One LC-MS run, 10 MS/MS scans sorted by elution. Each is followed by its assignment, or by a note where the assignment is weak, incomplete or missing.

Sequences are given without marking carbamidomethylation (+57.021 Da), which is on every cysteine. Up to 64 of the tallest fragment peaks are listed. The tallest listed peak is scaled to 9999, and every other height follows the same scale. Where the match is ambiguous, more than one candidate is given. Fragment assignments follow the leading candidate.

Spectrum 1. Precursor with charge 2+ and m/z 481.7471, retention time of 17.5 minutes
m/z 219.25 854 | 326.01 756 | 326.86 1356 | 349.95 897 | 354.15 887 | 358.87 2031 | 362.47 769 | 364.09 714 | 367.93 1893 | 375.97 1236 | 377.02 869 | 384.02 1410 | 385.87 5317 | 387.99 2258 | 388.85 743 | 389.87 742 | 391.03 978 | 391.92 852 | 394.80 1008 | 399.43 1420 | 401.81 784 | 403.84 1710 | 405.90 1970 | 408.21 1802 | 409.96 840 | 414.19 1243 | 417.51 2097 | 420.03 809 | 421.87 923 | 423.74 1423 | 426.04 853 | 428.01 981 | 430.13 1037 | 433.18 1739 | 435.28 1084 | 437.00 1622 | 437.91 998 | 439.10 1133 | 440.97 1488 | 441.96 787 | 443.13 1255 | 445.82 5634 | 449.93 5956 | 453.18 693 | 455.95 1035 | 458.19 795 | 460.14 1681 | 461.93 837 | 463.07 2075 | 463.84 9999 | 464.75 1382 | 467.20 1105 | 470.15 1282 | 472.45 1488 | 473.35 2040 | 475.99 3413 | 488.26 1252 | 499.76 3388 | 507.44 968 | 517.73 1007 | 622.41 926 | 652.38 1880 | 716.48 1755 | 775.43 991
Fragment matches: -
Likeliest peptide: no peptide assigned

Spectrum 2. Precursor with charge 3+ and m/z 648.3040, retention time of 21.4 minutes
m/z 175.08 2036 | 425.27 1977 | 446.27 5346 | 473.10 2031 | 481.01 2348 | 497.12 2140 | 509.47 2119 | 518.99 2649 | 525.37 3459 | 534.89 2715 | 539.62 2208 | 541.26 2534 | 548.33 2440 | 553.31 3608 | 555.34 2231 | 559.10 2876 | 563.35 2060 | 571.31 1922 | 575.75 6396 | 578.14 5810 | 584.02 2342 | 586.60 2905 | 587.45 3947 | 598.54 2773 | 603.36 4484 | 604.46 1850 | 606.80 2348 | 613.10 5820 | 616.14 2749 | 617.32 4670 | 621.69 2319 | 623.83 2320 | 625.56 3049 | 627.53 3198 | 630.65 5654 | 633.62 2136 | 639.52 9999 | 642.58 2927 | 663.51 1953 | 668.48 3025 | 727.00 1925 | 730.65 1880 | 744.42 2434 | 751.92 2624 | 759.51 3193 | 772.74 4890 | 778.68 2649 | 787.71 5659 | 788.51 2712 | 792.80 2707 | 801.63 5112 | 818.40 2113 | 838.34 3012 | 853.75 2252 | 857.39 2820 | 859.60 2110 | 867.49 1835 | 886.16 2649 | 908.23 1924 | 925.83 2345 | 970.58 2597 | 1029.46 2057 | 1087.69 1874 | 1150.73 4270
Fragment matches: -
Likeliest peptide: unassigned

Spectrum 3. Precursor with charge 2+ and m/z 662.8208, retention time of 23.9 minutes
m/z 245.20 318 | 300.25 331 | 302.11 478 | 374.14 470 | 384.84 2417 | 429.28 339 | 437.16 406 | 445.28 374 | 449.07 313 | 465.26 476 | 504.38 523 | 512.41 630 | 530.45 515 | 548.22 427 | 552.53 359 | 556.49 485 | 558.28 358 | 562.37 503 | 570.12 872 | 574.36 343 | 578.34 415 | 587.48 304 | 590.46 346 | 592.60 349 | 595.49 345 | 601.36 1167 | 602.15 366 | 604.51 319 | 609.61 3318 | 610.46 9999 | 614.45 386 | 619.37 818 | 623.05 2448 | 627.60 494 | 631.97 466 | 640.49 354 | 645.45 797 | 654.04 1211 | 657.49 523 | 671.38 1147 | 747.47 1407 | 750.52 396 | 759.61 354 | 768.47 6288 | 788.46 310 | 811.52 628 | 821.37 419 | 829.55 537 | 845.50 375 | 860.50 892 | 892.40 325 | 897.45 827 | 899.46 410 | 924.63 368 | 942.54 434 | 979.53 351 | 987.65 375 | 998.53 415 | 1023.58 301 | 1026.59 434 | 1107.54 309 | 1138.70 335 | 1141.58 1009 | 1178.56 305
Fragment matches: {"504.38": "y5", "619.37": "y6 +D", "747.47": "y7 +K", "860.50": "y8 +I", "1023.58": "y9 +Y", "512.41": "y9++", "1138.70": "y10 +D", "570.12": "y10++", "302.11": "b3 +GED", "465.26": "b4 +Y", "578.34": "b5 +I", "821.37": "b7 +KD", "892.40": "b8 +A", "979.53": "b9 +S", "1107.54": "b10 +Q", "1178.56": "b11 +A", "601.36": "y6-H2O", "437.16": "a4", "654.04": "precursor-H2O++"}
Likeliest peptide: GEDYIKDASQAK (prob. 99%)
Mods: none | Mass error: -2.7 ppm

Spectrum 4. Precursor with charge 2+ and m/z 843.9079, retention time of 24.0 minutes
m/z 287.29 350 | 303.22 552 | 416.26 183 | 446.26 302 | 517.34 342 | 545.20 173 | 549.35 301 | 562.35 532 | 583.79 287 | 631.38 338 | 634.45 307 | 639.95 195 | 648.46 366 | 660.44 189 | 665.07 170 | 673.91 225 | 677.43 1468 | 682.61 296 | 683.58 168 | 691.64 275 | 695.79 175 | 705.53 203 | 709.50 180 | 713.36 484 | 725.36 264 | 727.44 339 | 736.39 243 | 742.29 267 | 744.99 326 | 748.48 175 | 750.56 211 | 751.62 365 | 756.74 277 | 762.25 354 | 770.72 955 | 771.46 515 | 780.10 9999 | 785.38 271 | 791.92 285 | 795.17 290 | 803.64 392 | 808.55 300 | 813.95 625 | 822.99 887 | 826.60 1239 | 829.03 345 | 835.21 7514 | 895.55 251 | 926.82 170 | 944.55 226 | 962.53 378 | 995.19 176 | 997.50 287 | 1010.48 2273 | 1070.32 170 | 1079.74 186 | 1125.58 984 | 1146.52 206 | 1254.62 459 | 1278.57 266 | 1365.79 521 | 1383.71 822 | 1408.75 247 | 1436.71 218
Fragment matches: {"677.43": "y6", "962.53": "y9 +GLD", "1125.58": "y10 +Y", "1254.62": "y11 +E", "1383.71": "y12 +E", "562.35": "b4", "725.36": "b5 +Y", "895.55": "b7 +GL", "1010.48": "b8 +D", "944.55": "y9-H2O", "416.26": "b3-NH3", "1278.57": "b10-NH3", "1436.71": "b12-NH3", "770.72": "y13++ or b13++", "835.21": "precursor-H2O++"}
Likeliest peptide: FREEYGLDRESASK (prob. 99%)
Mods: none | Mass error: +0.2 ppm

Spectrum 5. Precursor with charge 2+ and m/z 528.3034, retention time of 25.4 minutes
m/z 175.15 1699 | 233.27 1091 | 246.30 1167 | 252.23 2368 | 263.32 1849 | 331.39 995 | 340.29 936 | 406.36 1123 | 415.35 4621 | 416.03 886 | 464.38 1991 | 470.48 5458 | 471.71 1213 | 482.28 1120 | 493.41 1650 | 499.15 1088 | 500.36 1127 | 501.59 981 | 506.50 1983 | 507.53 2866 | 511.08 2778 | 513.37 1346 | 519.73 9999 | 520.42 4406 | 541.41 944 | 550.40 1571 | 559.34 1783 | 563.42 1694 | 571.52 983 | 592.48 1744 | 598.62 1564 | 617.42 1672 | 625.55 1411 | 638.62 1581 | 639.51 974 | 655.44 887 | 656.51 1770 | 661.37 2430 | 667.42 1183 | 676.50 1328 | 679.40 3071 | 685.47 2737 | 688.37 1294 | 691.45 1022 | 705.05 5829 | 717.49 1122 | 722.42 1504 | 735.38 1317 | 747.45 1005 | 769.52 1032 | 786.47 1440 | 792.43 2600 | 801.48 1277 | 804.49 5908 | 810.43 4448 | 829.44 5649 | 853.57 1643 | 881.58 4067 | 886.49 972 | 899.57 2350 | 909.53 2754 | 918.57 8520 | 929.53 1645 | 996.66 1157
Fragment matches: -
Likeliest peptide: no reliable match

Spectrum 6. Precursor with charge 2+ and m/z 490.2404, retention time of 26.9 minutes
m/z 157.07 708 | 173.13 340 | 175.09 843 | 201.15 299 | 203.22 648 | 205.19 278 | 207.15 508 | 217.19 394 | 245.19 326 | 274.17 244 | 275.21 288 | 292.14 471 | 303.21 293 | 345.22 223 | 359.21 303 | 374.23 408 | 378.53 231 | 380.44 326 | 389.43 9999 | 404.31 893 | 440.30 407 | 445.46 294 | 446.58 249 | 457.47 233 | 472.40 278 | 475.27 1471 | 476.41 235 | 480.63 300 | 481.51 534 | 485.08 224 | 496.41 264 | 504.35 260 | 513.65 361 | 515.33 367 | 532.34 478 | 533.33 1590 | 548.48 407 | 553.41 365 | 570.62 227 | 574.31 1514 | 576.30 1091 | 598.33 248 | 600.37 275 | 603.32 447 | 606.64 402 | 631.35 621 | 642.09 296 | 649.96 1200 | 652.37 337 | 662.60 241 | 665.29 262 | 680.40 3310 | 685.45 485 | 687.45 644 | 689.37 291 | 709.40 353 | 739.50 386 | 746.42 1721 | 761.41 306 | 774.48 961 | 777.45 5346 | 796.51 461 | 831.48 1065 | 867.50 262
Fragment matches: {"303.21": "y3 +GVK", "404.31": "y4 +T", "533.33": "y5 +E", "680.40": "y6 +F", "777.45": "y7 +P", "389.43": "y7++", "576.30": "b5", "515.33": "y5-H2O", "175.09": "a2"}
Likeliest peptide: SDPFETGVK (prob. 95%)
Mods: none | Mass error: +0.4 ppm

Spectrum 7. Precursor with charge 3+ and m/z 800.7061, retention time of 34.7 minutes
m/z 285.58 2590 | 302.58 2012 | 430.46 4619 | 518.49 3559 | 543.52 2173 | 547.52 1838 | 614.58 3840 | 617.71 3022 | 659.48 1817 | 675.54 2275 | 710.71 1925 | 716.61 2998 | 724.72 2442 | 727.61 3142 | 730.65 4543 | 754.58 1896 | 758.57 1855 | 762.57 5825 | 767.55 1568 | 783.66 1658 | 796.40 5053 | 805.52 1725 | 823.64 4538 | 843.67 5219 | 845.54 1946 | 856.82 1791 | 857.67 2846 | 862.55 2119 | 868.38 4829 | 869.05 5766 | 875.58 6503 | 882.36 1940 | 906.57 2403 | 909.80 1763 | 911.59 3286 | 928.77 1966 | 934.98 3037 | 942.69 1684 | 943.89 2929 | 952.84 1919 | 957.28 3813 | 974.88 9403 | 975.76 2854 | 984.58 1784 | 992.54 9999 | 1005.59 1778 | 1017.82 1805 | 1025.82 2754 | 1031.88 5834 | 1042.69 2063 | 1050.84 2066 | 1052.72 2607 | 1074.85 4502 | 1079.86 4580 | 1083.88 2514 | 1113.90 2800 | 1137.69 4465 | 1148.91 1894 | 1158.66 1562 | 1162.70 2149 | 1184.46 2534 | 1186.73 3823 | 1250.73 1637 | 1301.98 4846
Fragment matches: -
Likeliest peptide: no reliable match

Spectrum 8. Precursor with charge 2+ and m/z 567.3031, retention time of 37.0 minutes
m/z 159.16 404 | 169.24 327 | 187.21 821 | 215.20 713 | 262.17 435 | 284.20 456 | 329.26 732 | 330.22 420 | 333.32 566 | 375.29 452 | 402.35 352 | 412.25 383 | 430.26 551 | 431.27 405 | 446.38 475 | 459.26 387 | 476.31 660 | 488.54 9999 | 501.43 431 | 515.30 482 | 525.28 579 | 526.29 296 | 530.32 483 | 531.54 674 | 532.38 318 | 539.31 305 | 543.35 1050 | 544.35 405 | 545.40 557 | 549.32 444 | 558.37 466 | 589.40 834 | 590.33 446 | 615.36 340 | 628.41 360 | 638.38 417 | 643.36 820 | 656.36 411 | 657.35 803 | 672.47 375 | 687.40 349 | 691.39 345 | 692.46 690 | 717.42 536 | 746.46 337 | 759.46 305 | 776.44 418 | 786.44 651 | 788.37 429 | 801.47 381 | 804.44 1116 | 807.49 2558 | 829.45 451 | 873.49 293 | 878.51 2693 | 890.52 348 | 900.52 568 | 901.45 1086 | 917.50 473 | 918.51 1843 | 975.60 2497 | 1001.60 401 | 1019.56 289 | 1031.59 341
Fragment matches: {"333.32": "y2 +WK", "446.38": "y3 +L", "545.40": "y4 +V", "692.46": "y5 +F", "807.49": "y6 +D", "878.51": "y7 +A", "975.60": "y8 +P", "488.54": "y8++", "589.40": "b6", "801.47": "b8 +VL", "558.37": "precursor-H2O++"}
Likeliest peptide: ASPADFVLWK (prob. 99%)
Mods: none | Mass error: -0.0 ppm

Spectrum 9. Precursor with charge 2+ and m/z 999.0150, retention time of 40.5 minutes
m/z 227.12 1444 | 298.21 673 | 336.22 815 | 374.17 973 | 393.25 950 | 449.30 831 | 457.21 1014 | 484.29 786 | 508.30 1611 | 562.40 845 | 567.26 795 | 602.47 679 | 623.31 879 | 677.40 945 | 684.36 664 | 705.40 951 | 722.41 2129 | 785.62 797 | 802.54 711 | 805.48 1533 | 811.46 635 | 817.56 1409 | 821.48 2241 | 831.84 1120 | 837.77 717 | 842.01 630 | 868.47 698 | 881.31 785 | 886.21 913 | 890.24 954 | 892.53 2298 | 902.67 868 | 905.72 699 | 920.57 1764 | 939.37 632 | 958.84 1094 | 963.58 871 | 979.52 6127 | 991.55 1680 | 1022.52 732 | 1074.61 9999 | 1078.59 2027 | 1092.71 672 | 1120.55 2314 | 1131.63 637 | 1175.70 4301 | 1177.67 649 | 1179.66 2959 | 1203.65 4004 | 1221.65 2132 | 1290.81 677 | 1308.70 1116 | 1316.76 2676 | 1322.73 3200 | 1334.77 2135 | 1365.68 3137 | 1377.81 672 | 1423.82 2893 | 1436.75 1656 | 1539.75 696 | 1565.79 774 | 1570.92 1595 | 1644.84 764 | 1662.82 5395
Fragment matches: {"817.56": "y7", "1074.61": "y9 +PC", "1175.70": "y10 +T", "1322.73": "y11 +F", "1423.82": "y12 +T", "1570.92": "y13 +F", "298.21": "b3 +SLP", "1539.75": "b13", "890.24": "y15-H2O++", "805.48": "b7-NH3"}
Likeliest peptide: SLPEFTFTPCPYVIAVR (prob. 95%)
Mods: only the fixed ones | Mass error: +1.3 ppm

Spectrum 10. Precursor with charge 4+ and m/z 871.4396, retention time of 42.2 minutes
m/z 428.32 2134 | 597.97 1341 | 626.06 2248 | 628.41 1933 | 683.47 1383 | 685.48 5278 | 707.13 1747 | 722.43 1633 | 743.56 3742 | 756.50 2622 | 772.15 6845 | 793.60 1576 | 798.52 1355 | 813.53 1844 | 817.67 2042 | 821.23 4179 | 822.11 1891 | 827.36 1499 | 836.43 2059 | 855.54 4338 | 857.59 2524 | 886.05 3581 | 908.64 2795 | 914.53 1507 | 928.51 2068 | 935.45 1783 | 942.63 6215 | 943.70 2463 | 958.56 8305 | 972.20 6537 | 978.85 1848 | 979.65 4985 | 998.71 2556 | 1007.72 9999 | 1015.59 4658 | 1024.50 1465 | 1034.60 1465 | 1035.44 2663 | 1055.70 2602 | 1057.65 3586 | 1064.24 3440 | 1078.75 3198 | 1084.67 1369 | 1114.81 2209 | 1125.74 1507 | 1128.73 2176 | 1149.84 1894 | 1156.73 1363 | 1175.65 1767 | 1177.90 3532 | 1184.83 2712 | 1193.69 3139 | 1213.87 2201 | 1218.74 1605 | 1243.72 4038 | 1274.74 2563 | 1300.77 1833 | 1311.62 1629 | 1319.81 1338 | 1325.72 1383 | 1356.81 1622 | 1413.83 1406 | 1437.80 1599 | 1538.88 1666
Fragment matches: -
Likeliest peptide: none found

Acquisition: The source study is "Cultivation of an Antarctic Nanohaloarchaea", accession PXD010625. Recorded for this sample: run type: fraction series; organism: Candidatus Nanohaloarchaeum antarcticus with Halorubrum lacusprofundi (enrichment co-culture); material: cells (whole cell protein extract); extract: SDS-PAGE gel slice, in-gel trypsin digest; fraction: gel slice 52-95 kDa. The enzyme used for digestion was trypsin. Instrument = Orbitrap Fusion Lumos. Fragment tolerance: 0.5 m/z.